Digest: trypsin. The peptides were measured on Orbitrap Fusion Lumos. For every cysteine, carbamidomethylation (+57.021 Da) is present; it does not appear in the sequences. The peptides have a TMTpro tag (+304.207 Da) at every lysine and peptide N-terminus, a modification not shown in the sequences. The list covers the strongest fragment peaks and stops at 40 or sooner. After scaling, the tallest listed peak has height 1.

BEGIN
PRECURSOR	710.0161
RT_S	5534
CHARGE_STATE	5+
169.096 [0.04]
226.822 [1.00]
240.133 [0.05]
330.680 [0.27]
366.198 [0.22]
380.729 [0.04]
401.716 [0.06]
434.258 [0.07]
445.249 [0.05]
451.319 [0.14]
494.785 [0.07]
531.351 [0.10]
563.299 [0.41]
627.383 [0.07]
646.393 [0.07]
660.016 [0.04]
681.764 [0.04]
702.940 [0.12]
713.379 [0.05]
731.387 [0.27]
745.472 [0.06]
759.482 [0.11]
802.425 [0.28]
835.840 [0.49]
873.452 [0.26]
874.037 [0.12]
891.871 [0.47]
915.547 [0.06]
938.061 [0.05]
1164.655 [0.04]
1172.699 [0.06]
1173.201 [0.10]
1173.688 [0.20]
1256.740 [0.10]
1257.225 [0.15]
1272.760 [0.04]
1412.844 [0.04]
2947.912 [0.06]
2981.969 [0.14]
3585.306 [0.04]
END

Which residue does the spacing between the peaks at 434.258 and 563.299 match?
Gap: 129.041 | Match: glutamate (E) | Residue mass: 129.043

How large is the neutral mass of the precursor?
From (m/z − 1.00728) × 5 we get 3545.044 Da.

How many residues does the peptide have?
Residues: 24.

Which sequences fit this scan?
1. EEPAAAPAPTKEEVLLTEIRDLLK - 99%

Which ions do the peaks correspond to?
ion	m/z
internal PA	169.096
internal PAA	240.133
b1	434.258
y1	451.319
y6²⁺	531.351
b2	563.299
y8²⁺	646.393
y9²⁺	702.940
b4-H2O	713.379
b4	731.387
y10²⁺	759.482
b5	802.425
y16³⁺	835.840
y18³⁺	891.871
y19³⁺	915.547
y13²⁺	938.061

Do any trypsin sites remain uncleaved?
The count is 2, after K11 and R20.

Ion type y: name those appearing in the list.
y1, y6, y8, y9, y10, y13, y16, y18 and y19.

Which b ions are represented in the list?
b1, b2, b4 and b5.